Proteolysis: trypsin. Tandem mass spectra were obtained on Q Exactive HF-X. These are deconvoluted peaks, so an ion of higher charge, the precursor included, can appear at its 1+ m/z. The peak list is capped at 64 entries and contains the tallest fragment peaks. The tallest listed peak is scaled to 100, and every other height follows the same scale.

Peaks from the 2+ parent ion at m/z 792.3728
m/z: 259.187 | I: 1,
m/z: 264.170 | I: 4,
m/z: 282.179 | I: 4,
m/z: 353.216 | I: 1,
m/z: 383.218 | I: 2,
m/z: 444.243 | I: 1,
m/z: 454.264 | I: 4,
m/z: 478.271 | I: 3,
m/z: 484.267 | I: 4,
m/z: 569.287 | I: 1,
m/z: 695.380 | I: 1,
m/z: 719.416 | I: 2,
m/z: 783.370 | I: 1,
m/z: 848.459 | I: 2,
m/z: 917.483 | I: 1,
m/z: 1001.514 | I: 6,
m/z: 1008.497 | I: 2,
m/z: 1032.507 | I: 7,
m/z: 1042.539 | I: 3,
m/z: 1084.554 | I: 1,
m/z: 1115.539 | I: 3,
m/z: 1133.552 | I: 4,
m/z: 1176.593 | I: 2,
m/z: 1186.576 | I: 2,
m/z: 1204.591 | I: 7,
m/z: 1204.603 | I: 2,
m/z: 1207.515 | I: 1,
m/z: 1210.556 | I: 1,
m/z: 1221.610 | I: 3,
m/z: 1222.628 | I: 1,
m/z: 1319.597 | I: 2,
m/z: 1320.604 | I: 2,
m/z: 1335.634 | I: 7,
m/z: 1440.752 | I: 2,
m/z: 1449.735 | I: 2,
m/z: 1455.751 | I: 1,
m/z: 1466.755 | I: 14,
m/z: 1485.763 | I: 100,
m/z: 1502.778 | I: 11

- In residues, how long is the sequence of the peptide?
  14 residues in total.

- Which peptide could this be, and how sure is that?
  LR(+6.02)SDAGLES(+79.97)DTAMK(+4.03) [99%]

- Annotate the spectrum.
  [(259.187, "b(2)-NH3"), (264.170, "y(2)-H2O"), (282.179, "y(2)"), (353.216, "y(3)"), (454.264, "y(4)"), (478.271, "b(4)"), (569.287, "y(5)"), (719.416, "b(7)"), (783.370, "parent-H2O++"), (848.459, "b(8)"), (917.483, "b(9)-H3PO4"), (1008.497, "y(10)-H3PO4"), (1032.507, "b(10)-H3PO4"), (1133.552, "b(11)-H3PO4"), (1204.591, "b(12)-H3PO4"), (1210.556, "y(12)-H3PO4"), (1335.634, "b(13)-H3PO4")]

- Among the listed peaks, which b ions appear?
  b4, b7 and b8.

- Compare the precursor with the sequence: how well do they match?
  Theory gives m/z 792.3726; the error is then +0.2 ppm.

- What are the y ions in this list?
  y2, y3, y4 and y5.